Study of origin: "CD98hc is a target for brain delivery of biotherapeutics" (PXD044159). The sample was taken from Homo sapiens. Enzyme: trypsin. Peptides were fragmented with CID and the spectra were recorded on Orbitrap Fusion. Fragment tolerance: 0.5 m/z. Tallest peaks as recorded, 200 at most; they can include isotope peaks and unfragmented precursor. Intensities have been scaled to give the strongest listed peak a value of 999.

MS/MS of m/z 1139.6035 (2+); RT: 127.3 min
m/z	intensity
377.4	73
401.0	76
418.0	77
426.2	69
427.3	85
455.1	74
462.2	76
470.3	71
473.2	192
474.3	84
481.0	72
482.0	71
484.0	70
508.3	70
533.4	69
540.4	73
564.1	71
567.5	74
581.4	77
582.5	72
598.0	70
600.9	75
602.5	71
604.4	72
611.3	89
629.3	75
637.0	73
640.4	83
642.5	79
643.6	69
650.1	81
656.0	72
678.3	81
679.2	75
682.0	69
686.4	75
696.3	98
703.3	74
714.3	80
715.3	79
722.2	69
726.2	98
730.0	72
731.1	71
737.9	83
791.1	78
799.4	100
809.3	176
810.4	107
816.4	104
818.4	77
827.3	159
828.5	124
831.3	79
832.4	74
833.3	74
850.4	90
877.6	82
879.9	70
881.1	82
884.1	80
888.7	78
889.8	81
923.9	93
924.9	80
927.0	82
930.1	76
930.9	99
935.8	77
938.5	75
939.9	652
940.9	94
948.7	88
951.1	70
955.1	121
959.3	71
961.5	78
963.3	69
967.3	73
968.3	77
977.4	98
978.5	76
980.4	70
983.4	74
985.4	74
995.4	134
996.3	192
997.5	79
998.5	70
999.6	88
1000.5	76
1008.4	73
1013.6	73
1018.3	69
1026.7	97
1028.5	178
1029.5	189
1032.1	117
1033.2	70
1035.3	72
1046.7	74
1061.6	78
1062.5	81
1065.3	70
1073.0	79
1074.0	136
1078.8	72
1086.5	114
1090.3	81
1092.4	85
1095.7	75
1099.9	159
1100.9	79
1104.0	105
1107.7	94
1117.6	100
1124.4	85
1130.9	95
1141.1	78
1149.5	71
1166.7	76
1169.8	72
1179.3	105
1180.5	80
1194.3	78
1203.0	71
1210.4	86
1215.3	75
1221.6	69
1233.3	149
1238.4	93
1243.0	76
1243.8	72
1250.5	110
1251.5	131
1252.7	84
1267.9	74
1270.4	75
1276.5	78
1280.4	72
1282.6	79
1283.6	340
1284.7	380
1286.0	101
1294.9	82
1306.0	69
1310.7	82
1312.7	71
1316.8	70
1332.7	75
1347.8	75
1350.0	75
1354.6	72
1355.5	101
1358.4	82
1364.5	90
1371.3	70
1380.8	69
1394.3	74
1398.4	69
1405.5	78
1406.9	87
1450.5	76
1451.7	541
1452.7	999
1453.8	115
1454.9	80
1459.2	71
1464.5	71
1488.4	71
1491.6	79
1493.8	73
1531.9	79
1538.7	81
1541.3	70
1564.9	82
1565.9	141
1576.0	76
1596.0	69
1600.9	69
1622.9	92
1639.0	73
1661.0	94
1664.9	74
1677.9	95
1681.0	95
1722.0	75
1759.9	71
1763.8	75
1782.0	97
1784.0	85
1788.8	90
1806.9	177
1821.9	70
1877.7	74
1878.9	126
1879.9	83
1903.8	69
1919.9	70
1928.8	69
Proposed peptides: {"SEALPTDLPAPSAPDLTEPK[TMT6plex]": 0.99}
PTMs: a TMT 6/10/11-plex tag on K20; Elemental formula: C98[13C]4H165N22[15N]O35; Bond coverage: 10 of 19; Protein match: Glucosidase 2 subunit beta (PRKCSH, P14314); Position in protein: 282-301; Residues whose order the peaks leave open: S1-L4, P5-D7, S12-A13, P14-D15, T17-E18, P19-K20
Peak labels: [(473.2, "y2"), (474.3, "y2 isotope"), (696.3, "b7-H2O"), (703.3, "y4"), (714.3, "b7"), (799.4, "y5-NH3 or a8"), (809.3, "b8-H2O"), (810.4, "b8-H2O isotope"), (816.4, "y5"), (827.3, "b8"), (939.9, "y16^2"), (977.4, "b10-H2O"), (978.5, "b10-H2O isotope"), (995.4, "b10"), (1028.5, "y7"), (1092.4, "b11"), (1250.5, "b13"), (1283.6, "y10"), (1354.6, "y11"), (1451.7, "y12"), (1564.9, "y13")]